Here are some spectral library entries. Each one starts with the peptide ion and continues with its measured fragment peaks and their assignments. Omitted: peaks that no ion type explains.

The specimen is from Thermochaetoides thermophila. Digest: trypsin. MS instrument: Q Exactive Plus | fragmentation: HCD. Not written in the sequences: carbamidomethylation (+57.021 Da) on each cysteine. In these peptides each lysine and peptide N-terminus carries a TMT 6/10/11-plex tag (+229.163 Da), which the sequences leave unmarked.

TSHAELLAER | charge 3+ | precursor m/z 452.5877
110.071 / 58 "imm(H)", 158.092 / 6 "y1-NH3", 173.091 / 7 "internal AE-CO", 175.118 / 34 "y1", 201.086 / 16 "internal AE", 230.169 / 22 "intact tag", 278.157 / 100 "b3++", 287.134 / 7 "y2-NH3",
313.675 / 37 "b4++", 331.216 / 12 "b1", 358.171 / 11 "y3-NH3", 375.197 / 31 "y3", 378.196 / 60 "b5++", 390.253 / 10 "a2", 400.238 / 13 "b2-H2O", 418.248 / 69 "b2",
434.738 / 13 "b6++", 488.281 / 53 "y4", 555.307 / 34 "b3", 601.365 / 62 "y5", 626.344 / 7 "b4", 712.398 / 15 "y6-H2O", 730.408 / 54 "y6", 755.386 / 11 "b5",
801.445 / 45 "y7"
Estimated probability: 0.99

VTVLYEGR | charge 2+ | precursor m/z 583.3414
136.075 / 32 "imm(Y)", 158.092 / 16 "y1-NH3", 175.118 / 31 "y1", 215.113 / 22 "y2-NH3", 230.169 / 88 "intact tag", 232.140 / 100 "y2", 301.242 / 28 "a1", 329.237 / 33 "b1",
430.285 / 22 "b2", 642.437 / 88 "b4", 736.397 / 16 "y6", 805.502 / 48 "b5", 837.444 / 73 "y7", 934.542 / 67 "b6"
Estimated probability: 0.99

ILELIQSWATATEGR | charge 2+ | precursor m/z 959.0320
159.091 / 11 "imm(W)", 175.118 / 16 "y1", 230.169 / 97 "intact tag", 232.140 / 37 "y2", 315.258 / 53 "a1", 343.253 / 88 "b1", 456.337 / 45 "b2", 533.266 / 10 "y5",
557.384 / 11 "a3", 585.379 / 100 "b3", 634.312 / 10 "y6", 698.463 / 72 "b4", 705.352 / 21 "y7", 811.547 / 60 "b5", 891.430 / 15 "y8", 939.604 / 30 "b6",
950.031 / 30 "precursor-H2O++", 950.530 / 48 "precursor-H2O++ iso1", 978.459 / 45 "y9", 1008.624 / 13 "b7-H2O", 1026.636 / 29 "b7", 1089.487 / 14 "y10-NH3", 1106.517 / 64 "y10", 1194.712 / 10 "b8-H2O",
1219.603 / 43 "y11", 1283.751 / 13 "b9", 1332.684 / 46 "y12", 1384.799 / 11 "b10", 1461.724 / 43 "y13", 1574.812 / 63 "y14"
Estimated probability: 0.99

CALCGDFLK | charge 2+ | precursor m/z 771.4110
230.170 / 94 "intact tag", 362.205 / 18 "a1", 376.274 / 75 "y1", 390.200 / 40 "b1", 433.242 / 14 "a2", 461.237 / 47 "b2", 489.359 / 20 "y2", 574.320 / 41 "b3",
636.427 / 78 "y3", 706.355 / 11 "a4", 734.350 / 20 "b4", 762.409 / 15 "precursor-H2O++", 808.476 / 28 "y5", 906.399 / 100 "b6", 968.506 / 46 "y6", 1053.467 / 31 "b7",
1081.589 / 28 "y7", 1152.626 / 35 "y8", 1166.550 / 31 "b8"
Estimated probability: 0.99

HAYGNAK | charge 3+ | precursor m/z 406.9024
110.071 / 3 "imm(H)", 136.075 / 100 "imm(Y)", 172.071 / 3 "internal GN", 184.118 / 21 "b1++", 219.636 / 7 "b2++", 230.170 / 53 "intact tag", 329.678 / 4 "b4++", 339.233 / 16 "a1",
367.228 / 100 "b1", 376.275 / 51 "y1", 410.270 / 13 "a2", 438.265 / 82 "b2", 447.312 / 38 "y2", 544.328 / 8 "y3-NH3", 561.354 / 14 "y3", 573.331 / 4 "a3",
601.351 / 25 "y4-NH3", 618.376 / 28 "y4", 658.352 / 12 "b4", 764.413 / 4 "y5-NH3", 772.393 / 3 "b5", 781.441 / 2 "y5"
Estimated probability: 0.99